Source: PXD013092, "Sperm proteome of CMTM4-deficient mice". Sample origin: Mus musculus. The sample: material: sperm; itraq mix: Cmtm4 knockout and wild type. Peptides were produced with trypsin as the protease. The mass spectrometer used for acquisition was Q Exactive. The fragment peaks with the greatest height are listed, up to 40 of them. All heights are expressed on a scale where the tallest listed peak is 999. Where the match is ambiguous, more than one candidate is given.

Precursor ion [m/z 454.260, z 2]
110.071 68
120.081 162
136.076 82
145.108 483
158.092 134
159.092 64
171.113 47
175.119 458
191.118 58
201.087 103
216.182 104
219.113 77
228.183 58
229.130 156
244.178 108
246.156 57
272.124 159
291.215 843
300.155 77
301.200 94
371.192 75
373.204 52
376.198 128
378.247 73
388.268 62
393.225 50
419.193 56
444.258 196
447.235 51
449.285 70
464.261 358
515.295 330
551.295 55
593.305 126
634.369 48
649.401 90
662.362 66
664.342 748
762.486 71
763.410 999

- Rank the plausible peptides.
  (itraq4)-VAEAFAR (prob. 0.99)

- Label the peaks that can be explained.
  [(664.342, "y6"), (145.108, "intact tag"), (175.119, "y1"), (464.261, "y4"), (515.295, "b4"), (444.258, "b3"), (120.081, "imm F"), (272.124, "int AEA"), (229.130, "y2-NH3"), (158.092, "y1-NH3"), (376.198, "y3-NH3"), (593.305, "y5"), (244.178, "b1"), (216.182, "a1"), (201.087, "int AE"), (219.113, "int AF"), (662.362, "b5"), (191.118, "int AF-CO"), (246.156, "y2"), (419.193, "int AEAF"), (447.235, "y4-NH3"), (393.225, "y3"), (634.369, "a5")]

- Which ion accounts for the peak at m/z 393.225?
  The signal at m/z 393.225 is annotated y3: the last 3 residues (FAR), charge 1+.

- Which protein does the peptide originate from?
  Glycerol-3-phosphate dehydrogenase 1-like protein (Gpd1l, Q3ULJ0), residues 275 to 281 (shared; other genes: 1).

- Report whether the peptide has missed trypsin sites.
  No.